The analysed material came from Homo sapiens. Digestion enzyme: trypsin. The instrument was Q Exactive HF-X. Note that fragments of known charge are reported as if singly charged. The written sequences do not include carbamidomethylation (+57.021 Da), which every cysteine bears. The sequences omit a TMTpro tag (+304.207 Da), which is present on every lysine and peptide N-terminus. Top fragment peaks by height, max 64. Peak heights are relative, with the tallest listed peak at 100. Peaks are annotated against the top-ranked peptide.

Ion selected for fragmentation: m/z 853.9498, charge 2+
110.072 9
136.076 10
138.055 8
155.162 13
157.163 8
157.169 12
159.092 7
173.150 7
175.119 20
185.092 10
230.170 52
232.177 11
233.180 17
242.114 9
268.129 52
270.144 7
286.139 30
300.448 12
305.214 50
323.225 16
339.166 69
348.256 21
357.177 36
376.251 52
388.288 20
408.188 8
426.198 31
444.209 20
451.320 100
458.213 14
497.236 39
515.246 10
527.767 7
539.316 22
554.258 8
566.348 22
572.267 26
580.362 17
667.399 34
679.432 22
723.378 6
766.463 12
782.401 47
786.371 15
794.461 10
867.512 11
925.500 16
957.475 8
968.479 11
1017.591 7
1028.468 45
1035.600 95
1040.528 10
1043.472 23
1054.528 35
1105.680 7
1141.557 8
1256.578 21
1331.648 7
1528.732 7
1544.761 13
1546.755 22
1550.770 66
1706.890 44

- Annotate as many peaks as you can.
  451.320: y(1) +K, 566.348: y(2) +D, 679.432: y(3) +I, 794.461: y(4) +D, 925.500: y(5) +M, 1040.528: y(6) +D, 1331.648: y(8) +YQ, 376.251: b(1) +A, 539.316: b(2) +Y, 782.401: b(4) +QD, 1028.468: b(6) +MD, 1141.557: b(7) +I, 1256.578: b(8) +D, 348.256: a(1), 1706.890: p, 136.076: immonium Y, 305.214: tag ion

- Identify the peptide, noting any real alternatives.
  AYQDMDIDK, probability 99%

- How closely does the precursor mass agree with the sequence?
  Computed m/z 853.9494, giving +0.5 ppm error.

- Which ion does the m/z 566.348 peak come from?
  m/z 566.348 is y(2): the last 2 residues (DK), charge 1+.

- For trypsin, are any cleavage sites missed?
  The peptide contains none.

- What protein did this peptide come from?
  Charged multivesicular body protein 4a (CHMP4A, Q9BY43), residues 116 to 124.